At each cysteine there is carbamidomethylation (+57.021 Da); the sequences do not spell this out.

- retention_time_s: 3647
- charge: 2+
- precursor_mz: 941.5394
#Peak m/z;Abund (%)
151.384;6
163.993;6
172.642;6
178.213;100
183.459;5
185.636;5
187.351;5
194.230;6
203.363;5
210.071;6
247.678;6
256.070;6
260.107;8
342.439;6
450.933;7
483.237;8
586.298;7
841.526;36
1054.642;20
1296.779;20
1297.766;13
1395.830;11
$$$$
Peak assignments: b2 (260.107), b5 (586.298), y6 (841.526), y8 (1054.642), y9 (1296.779), y10 (1395.830)
First choice: MQLNVK[GG]NVPLK[GG]TIR, 0.40

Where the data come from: The sample originates from Homo sapiens. Conditions of this sample: strain: HEK293T; material: cells; genotype: mysterin ATPase mutant (K2426A/K2775A) overexpression; extract: K-ε-GG ubiquitin remnant peptide enrichment. Enzyme used for proteolysis: trypsin. How were the spectra acquired? On Orbitrap Fusion Lumos, using HCD.